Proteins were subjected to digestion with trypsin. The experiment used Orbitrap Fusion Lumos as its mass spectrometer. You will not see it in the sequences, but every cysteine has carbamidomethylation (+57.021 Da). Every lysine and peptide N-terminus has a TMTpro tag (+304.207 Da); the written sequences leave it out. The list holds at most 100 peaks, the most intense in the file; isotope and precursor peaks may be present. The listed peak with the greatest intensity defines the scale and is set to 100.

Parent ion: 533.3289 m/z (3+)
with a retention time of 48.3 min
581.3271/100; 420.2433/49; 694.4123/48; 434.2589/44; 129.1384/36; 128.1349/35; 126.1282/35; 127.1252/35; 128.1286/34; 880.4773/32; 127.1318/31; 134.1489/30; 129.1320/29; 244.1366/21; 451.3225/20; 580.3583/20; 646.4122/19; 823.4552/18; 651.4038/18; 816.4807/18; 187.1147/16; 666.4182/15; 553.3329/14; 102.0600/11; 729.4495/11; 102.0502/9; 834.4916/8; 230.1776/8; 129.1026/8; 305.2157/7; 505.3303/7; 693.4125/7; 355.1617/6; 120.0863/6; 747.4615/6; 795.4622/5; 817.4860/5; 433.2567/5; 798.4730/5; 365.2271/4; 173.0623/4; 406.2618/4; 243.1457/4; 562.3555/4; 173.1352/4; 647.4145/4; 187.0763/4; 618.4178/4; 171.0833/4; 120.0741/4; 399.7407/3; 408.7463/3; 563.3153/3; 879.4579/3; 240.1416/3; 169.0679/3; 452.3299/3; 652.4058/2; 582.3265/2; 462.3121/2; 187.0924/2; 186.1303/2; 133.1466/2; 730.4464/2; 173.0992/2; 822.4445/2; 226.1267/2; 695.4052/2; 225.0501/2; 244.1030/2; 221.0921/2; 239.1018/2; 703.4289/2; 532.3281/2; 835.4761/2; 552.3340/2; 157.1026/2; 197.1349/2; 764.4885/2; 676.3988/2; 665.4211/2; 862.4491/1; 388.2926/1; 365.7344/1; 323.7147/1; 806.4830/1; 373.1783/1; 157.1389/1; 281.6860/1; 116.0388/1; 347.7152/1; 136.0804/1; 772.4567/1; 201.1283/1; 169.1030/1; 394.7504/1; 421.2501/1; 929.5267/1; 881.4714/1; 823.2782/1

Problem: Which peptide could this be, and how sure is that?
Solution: DLLTSLAEK, probability 0.99

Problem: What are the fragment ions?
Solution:
126.1282 → reporter ion
127.1252 → reporter ion
127.1318 → reporter ion
128.1286 → reporter ion
128.1349 → reporter ion
129.1320 → reporter ion
129.1384 → reporter ion
133.1466 → reporter ion
134.1489 → reporter ion
305.2157 → tag ion
420.2433 → b(1)
421.2501 → b(1) M+1
451.3225 → y(1)
452.3299 → y(1) M+1
505.3303 → a(2)
562.3555 → y(2)-18
618.4178 → a(3)
646.4122 → b(3)
647.4145 → b(3) M+1
651.4038 → y(3)
652.4058 → y(3) M+1
729.4495 → b(4)-18
730.4464 → b(4)-18 M+1
747.4615 → b(4)
764.4885 → y(4)
816.4807 → b(5)-18
817.4860 → b(5)-18 M+1
834.4916 → b(5)

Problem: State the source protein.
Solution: Regulator of G-protein signaling 20 (Rgs20, Q9QZB1), residues 227 to 235.

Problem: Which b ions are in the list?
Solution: b1, b3, b4 and b5.